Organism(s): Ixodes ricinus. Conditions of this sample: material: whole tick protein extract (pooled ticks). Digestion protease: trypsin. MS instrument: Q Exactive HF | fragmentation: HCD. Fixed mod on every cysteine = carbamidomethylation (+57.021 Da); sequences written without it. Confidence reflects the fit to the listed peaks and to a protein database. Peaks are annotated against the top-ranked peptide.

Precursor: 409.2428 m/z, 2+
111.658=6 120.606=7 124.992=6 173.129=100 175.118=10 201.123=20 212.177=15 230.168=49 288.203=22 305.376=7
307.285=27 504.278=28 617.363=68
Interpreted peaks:
y1 +R: 175.118
y2 +L: 288.203
y4 +SE: 504.278
y5 +L: 617.363
b2 +SL: 201.123
a2: 173.129
Matches:
  SLLSELR (50%)
  SILSEIR (50%)
Neutral mass: 816.471 Da